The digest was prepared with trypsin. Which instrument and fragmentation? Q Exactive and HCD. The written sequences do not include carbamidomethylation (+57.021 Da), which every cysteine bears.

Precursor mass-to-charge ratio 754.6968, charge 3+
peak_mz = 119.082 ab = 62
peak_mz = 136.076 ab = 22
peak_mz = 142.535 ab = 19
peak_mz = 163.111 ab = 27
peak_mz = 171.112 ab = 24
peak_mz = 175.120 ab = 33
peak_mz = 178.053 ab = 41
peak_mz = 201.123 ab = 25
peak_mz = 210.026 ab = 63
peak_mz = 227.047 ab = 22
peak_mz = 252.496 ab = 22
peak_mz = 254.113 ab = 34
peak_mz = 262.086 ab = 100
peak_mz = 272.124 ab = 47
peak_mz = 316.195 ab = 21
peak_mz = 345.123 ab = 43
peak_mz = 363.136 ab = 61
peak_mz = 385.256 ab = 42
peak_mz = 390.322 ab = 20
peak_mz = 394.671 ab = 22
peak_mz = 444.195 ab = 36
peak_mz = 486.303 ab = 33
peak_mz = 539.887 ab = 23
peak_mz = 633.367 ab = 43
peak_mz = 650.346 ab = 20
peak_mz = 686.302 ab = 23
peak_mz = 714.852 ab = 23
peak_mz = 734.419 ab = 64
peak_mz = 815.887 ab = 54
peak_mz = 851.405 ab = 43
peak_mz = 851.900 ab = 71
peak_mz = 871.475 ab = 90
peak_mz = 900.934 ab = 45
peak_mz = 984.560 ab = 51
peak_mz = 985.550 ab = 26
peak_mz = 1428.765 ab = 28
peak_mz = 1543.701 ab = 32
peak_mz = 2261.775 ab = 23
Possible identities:
1. TCTVVASDEDAELHTFTPLR	confident
Mods: only the fixed ones
Chemical formula: C96H152N26O35S
Bond coverage: 14 of 19
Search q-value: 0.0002
Observed mass: 2261.069 Da
Residues the ladder does not order: T1-C2, S7-D8, D10-E12, P18-L19
Fragment assignments:
int(VA) 171.112
y1 175.120
int(TV) 201.123
b2 262.086
b3-H2O 345.123
b3 363.136
y3 385.256
b4-H2O 444.195
y4 486.303
y5 633.367
y11++ 650.346
y12++ 714.852
y6 734.419
y14++ 815.887
y15++ 851.405
y15++ isotope 851.900
y7 871.475
y16++ 900.934
y8 984.560